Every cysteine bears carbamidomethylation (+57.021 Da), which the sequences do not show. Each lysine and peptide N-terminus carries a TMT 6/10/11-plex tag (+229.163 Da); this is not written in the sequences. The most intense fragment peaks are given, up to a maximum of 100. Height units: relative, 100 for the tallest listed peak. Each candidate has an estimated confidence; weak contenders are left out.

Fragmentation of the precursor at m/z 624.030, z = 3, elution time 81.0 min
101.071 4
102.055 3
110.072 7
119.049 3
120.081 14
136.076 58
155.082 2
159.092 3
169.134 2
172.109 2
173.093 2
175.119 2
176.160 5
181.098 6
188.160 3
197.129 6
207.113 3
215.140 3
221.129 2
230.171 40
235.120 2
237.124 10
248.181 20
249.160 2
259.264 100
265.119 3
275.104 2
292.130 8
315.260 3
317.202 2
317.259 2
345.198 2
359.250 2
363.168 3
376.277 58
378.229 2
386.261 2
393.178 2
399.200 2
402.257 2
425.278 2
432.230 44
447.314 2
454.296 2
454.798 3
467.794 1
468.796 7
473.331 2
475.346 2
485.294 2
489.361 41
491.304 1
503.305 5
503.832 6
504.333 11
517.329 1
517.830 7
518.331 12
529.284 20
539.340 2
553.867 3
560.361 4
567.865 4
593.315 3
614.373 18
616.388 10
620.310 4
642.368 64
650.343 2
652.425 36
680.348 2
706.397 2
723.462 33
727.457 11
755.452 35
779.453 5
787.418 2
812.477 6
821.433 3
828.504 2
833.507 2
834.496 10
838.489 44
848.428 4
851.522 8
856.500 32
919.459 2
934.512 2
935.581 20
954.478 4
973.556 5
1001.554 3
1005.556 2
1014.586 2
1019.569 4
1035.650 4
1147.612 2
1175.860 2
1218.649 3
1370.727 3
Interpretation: SDPLLTYQAYLK 0.99
Modified residues: only the fixed ones | Elemental formula: C82[13C]8H142N16[15N]2O24 | Theoretical neutral mass: 1869.0653 Da | Intensity explained: 63% | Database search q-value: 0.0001 | From protein: 2-oxoisovalerate dehydrogenase subunit alpha (bfmBAA, P37940) | Location: 273-284 | Species: Bacillus subtilis | Precursor neutral mass: 1869.068 Da | Residues whose order the peaks leave open: none
Labelled peaks:
m/z 101.071: imm. Q
m/z 136.076: imm. Y
m/z 197.129: internal LT-H2O
m/z 215.140: internal LT
m/z 230.171: tag ion
m/z 237.124: internal TY-CO
m/z 265.119: internal TY
m/z 292.130: internal YQ
m/z 317.202: b(1)
m/z 359.250: y(1)-NH3
m/z 363.168: internal YQA
m/z 376.277: y(1)
m/z 393.178: internal TYQ
m/z 425.278: internal PLLT
m/z 432.230: b(2)
m/z 489.361: y(2)
m/z 529.284: b(3)
m/z 614.373: a(4)
m/z 642.368: b(4)
m/z 652.425: y(3)
m/z 723.462: y(4)
m/z 727.457: a(5)
m/z 755.452: b(5)
m/z 828.504: a(6)
m/z 834.496: y(5)-NH3
m/z 838.489: b(6)-H2O
m/z 851.522: y(5)
m/z 856.500: b(6)
m/z 1001.554: b(7)-H2O
m/z 1014.586: y(6)
m/z 1019.569: b(7)
m/z 1218.649: b(9)

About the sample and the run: Species: Bacillus subtilis PY79. Sample conditions: strain: PY79; material: mature spores; extract: high pH reversed-phase peptide fraction; fraction: 5. Protein cleavage by trypsin. Data acquired on Orbitrap Fusion.